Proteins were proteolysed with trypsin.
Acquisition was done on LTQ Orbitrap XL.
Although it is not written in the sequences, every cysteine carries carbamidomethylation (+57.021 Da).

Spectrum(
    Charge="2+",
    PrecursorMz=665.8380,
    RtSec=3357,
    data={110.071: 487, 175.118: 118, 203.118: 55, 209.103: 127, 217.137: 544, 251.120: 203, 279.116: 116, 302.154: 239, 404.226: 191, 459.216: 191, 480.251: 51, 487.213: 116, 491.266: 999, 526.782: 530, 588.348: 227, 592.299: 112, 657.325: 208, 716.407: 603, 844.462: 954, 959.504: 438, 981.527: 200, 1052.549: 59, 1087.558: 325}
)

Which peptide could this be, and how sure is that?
{"FMAHQQAISAAR": "almost certain, 99%"}

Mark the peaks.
[(110.071, "Imm-H"), (175.118, "y1"), (209.103, "internal AH"), (251.120, "a2"), (279.116, "b2"), (404.226, "y4"), (459.216, "a4"), (487.213, "b4"), (491.266, "y9^2"), (526.782, "y10^2"), (588.348, "y6"), (592.299, "y11^2"), (657.325, "parent-NH3^2"), (716.407, "y7"), (844.462, "y8"), (981.527, "y9"), (1052.549, "y10")]

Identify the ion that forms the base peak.
Ion y9^2 is the peak at m/z 491.266: the last 9 residues (HQQAISAAR), charge 2+.

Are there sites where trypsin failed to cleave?
Missed sites: 0.

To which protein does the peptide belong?
Ribosomal protein uS12 methylthiotransferase RimO (rimO, Q88NL0), residues 365 to 376.

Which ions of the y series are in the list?
y1, y4, y6, y7, y8, y9, y10 and y11.